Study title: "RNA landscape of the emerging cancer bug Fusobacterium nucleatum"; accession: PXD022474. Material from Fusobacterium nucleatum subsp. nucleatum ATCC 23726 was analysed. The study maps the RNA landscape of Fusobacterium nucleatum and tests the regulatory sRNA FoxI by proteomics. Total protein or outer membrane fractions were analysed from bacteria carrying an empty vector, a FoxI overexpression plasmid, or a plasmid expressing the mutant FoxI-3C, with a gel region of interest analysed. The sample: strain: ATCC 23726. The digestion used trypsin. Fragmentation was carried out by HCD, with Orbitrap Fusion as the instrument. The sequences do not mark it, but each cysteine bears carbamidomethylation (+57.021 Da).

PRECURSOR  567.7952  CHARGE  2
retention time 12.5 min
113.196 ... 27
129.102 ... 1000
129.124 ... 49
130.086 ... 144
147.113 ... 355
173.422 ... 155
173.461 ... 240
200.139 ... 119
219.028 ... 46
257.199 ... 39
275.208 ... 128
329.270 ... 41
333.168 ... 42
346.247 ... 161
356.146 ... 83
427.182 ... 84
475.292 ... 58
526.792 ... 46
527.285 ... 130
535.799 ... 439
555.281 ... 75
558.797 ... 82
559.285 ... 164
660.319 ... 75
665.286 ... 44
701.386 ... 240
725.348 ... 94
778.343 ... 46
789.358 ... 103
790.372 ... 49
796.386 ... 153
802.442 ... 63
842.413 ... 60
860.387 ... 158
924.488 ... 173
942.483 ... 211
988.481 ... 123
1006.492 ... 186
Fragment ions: 129.102 -> y1-H2O; 535.799 -> prec-CH4SO++; 147.113 -> y1; 701.386 -> y6; 1006.492 -> y9; 924.488 -> b9-CH4SO; 559.285 -> prec-NH3++; 346.247 -> y3; 860.387 -> b8; 796.386 -> b8-CH4SO; 130.086 -> y1-NH3; 275.208 -> y2; 988.481 -> b9; 789.358 -> b7; 725.348 -> b7-CH4SO; 427.182 -> int(PEEA); 356.146 -> int(PEE); 558.797 -> prec-H2O++; 555.281 -> int(PEEAK); 802.442 -> y7; 475.292 -> y4; 257.199 -> y2-H2O
First choice: KGM[+15.9949]TPEEAKK - almost certain, 99%
Intensity explained: 75%
Taxon: Fusobacterium nucleatum
Order not fixed by the main ion series: G2-M3, P5-E6